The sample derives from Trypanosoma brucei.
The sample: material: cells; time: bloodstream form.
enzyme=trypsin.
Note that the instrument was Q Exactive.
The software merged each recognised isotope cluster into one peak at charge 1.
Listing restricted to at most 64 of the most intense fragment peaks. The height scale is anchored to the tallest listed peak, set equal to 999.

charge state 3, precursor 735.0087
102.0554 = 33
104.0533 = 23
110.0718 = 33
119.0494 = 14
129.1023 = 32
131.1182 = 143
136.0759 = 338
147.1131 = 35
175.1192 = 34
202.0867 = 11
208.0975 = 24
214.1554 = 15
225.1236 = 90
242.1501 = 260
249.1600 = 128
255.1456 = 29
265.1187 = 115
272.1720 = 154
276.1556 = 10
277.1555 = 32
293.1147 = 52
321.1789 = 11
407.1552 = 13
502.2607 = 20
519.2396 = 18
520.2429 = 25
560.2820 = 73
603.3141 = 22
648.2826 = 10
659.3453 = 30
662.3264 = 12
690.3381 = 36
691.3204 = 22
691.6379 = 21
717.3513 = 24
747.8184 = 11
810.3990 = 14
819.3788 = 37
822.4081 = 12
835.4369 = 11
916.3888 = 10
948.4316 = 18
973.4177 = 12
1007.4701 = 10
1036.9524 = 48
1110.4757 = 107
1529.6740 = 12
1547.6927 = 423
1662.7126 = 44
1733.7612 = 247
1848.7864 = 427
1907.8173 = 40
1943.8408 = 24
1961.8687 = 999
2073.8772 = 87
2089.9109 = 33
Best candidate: LQIDADARNEEEESTTEPR
Certainty: firm
Other possibilities: none in contention
Calculated monoisotopic mass: 2202.0036 Da; Precursor mass error: +0.3 ppm; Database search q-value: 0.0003; Source protein: Paraflagellar rod component (Tb08.30K1.530, Q57TU7); Species: Trypanosoma brucei; Observed mass: 2202.004 Da; Order taken from the database: A7-E11, T16-E17
Peak identities: 102.06: imm. E | 175.12: y1 | 214.16: a2 | 225.12: b2-NH3 | 242.15: b2 | 255.15: y2-NH3 | 272.17: y2 | 502.26: y4 | 603.31: y5 | 690.34: y6 | 819.38: y7 | 916.39: y16-NH3²⁺ | 948.43: y8 | 1036.95: y18-NH3²⁺ | 1529.67: y13-H2O | 1547.69: y13 | 1662.71: y14 | 1733.76: y15 | 1848.79: y16 | 1943.84: y17-H2O | 1961.87: y17 | 2089.91: y18